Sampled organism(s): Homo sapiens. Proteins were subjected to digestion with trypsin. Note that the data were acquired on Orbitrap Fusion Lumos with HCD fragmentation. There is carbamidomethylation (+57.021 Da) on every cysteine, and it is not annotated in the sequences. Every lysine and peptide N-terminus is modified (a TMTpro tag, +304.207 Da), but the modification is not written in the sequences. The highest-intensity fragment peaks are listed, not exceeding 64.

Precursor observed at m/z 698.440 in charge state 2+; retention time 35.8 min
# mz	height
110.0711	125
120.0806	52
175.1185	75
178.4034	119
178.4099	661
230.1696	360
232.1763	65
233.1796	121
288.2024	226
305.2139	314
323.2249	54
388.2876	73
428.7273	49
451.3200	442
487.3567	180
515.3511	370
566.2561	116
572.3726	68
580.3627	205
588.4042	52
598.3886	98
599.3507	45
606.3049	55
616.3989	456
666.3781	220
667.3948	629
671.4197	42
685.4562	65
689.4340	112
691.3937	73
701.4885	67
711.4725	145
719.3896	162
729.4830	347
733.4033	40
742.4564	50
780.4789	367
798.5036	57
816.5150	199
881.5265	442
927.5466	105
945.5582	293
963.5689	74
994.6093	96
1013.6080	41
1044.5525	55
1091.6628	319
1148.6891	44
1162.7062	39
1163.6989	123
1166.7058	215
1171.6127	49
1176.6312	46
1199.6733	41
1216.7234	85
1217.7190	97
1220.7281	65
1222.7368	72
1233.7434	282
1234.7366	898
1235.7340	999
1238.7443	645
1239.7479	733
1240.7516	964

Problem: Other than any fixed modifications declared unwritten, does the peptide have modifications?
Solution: None to report.

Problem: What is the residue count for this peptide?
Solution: The peptide is 7 residues long.

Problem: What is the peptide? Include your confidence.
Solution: {"PLTLSEK": 0.90}

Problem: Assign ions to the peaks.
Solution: {"305.2139": "cleaved tag", "451.3200": "y1", "487.3567": "a2", "515.3511": "b2", "580.3627": "y2", "588.4042": "a3", "598.3886": "b3-H2O", "616.3989": "b3", "667.3948": "y3", "689.4340": "p-H2O^2+", "701.4885": "a4", "711.4725": "b4-H2O", "729.4830": "b4", "780.4789": "y4", "798.5036": "b5-H2O", "816.5150": "b5", "881.5265": "y5", "927.5466": "b6-H2O", "945.5582": "b6", "994.6093": "y6"}

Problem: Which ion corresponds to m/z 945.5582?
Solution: The peak at m/z 945.5582 is the ion b6, which here means the first 6 residues (PLTLSE), charge 1+.

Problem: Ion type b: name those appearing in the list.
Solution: b2, b3, b4, b5 and b6.